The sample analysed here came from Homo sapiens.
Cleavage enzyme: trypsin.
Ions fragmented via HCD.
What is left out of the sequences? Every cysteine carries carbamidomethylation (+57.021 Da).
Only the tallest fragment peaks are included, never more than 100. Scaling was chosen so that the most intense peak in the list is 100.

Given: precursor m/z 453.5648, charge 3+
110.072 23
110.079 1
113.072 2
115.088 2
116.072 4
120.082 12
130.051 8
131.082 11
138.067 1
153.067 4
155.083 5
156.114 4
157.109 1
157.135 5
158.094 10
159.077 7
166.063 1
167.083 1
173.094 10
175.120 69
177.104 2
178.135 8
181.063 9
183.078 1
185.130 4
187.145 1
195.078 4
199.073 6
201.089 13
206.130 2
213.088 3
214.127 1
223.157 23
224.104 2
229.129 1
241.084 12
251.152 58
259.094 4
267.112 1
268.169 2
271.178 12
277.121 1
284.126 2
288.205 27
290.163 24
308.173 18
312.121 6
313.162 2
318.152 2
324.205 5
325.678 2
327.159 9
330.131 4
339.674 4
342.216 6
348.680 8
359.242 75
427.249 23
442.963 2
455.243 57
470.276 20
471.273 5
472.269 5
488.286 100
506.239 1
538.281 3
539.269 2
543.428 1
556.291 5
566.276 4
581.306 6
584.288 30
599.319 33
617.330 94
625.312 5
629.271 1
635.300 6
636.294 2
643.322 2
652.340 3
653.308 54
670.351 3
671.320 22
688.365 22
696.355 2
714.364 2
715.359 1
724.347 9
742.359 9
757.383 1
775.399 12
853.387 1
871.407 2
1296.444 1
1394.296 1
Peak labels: 110.07 [immonium H]; 120.08 [immonium F]; 131.08 [int. SA-CO]; 157.11 [y1-H2O]; 157.14 [int. AL-CO]; 158.09 [y1-NH3]; 159.08 [int. SA]; 173.09 [int. AE-CO]; 175.12 [y1]; 183.08 [int. AE-H2O]; 185.13 [int. AL]; 201.09 [int. AE]; 223.16 [a2]; 241.08 [int. EE-H2O]; 251.15 [b2]; 259.09 [int. EE]; 271.18 [y2-NH3]; 277.12 [int. FQ(deam)]; 288.21 [y2]; 290.16 [b3-H2O]; 308.17 [b3]; 312.12 [int. AEE-H2O]; 327.16 [b6-H2O²⁺]; 330.13 [int. AEE]; 342.22 [y3-NH3]; 359.24 [y3]; 427.25 [a4]; 455.24 [b4]; 470.28 [y4-H2O]; 488.29 [y4]; 556.29 [a5]; 566.28 [b5-H2O]; 584.29 [b5]; 599.32 [y5-H2O]; 617.33 [y5]; 643.32 [a6]; 653.31 [b6-H2O]; 670.35 [y6-H2O]; 671.32 [b6]; 688.37 [y6]; 714.36 [a7]; 724.35 [b7-H2O]; 742.36 [b7]; 757.38 [y7-H2O]; 775.40 [y7]; 853.39 [b8-H2O]; 871.41 [b8]
Candidate: HLGFQ(deam)SAEEALR (prob. 99%)
Modifications: deamidation on Q5 | Elemental formula: C59H91N17O20 | Calculated mass: 1357.6626 Da | Mass error: +7.3 ppm | Backbone bonds with an ion: 10 of 11 | Source protein: Ketohexokinase (KHK, P50053) | Location: 198-209 | Species: Homo sapiens | Measured neutral mass: 1357.673 Da | Residues the ladder does not order: H1-L2